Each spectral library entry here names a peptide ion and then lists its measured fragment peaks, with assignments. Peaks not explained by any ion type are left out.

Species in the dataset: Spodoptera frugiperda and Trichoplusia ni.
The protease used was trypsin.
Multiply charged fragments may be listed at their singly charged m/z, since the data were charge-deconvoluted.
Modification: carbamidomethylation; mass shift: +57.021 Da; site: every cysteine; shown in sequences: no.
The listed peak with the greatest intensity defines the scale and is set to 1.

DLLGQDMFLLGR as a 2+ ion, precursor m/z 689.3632
120.081 ; intensité 0.14 F immonium
158.092 ; intensité 0.03 y1-17
171.112 ; intensité 0.04 int(LG)
175.119 ; intensité 0.16 y1
186.087 ; intensité 0.04 int(GQ)
199.180 ; intensité 0.05 int(LL-28)
201.123 ; intensité 1.00 a2
215.113 ; intensité 0.03 y2-17
227.175 ; intensité 0.03 int(LL)
229.118 ; intensité 0.62 b2
232.140 ; intensité 0.25 y2
244.092 ; intensité 0.04 int(QD)
299.171 ; intensité 0.04 int(LGQ)
301.114 ; intensité 0.06 int(GQD)
324.190 ; intensité 0.03 b3-18
328.196 ; intensité 0.03 y3-17
342.201 ; intensité 0.07 b3
345.224 ; intensité 0.17 y3
392.198 ; intensité 0.04 int(MFL)
394.143 ; intensité 0.06 int(DMF)
414.196 ; intensité 0.04 int(LGQD)
458.308 ; intensité 0.14 y4
605.376 ; intensité 0.19 y5
736.416 ; intensité 0.37 y6
851.442 ; intensité 0.36 y7
961.492 ; intensité 0.07 y8-18
962.475 ; intensité 0.05 y8-17
979.500 ; intensité 0.15 y8
1019.496 ; intensité 0.09 y9-17
1036.521 ; intensité 0.93 y9
1149.607 ; intensité 0.20 y10
Probability: 0.99

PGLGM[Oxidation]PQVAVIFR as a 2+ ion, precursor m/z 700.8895
120.081 ; intensité 0.13 F immonium
127.087 ; intensité 0.05 a2
155.082 ; intensité 0.32 b2
175.119 ; intensité 0.19 y1
228.134 ; intensité 0.07 int(GLG)
240.171 ; intensité 0.04 a3
268.166 ; intensité 0.10 b3
297.192 ; intensité 0.06 a4
322.188 ; intensité 0.03 y2
325.187 ; intensité 0.15 b4
408.225 ; intensité 0.30 b5-64
435.272 ; intensité 0.05 y3
472.223 ; intensité 0.07 b5
495.293 ; intensité 0.04 int(PQVAV)
605.377 ; intensité 0.12 y5
704.448 ; intensité 0.08 y6
832.503 ; intensité 0.05 y7
929.557 ; intensité 1.00 y8
1012.601 ; intensité 0.08 y9-64
1069.617 ; intensité 0.21 y10-64
1133.612 ; intensité 0.04 y10
1182.702 ; intensité 0.05 y11-64
1239.720 ; intensité 0.07 y12-64
1400.776 ; intensité 0.07 parent
Probability: 0.99

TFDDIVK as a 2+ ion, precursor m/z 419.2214
120.081 ; intensité 0.46 F immonium
129.102 ; intensité 0.17 y1-18
130.086 ; intensité 0.14 y1-17
147.113 ; intensité 0.26 y1
185.165 ; intensité 0.05 int(IV-28)
201.123 ; intensité 0.04 int(DI-28)
213.160 ; intensité 0.02 int(IV)
221.128 ; intensité 1.00 a2
228.171 ; intensité 0.04 y2-18
229.118 ; intensité 0.04 int(DI)
231.061 ; intensité 0.07 int(DD)
231.112 ; intensité 0.02 b2-18
235.107 ; intensité 0.02 int(FD-28)
246.181 ; intensité 0.29 y2
249.123 ; intensité 0.06 b2
263.103 ; intensité 0.04 int(FD)
344.145 ; intensité 0.31 int(DDI)
359.265 ; intensité 0.09 y3
364.153 ; intensité 0.01 b3
378.129 ; intensité 0.22 int(FDD)
443.213 ; intensité 0.03 int(DDIV)
474.292 ; intensité 0.09 y4
479.176 ; intensité 0.03 b4
491.214 ; intensité 0.05 int(FDDI)
572.290 ; intensité 0.01 y5-17
589.319 ; intensité 0.34 y5
736.387 ; intensité 0.15 y6
Probability: 0.99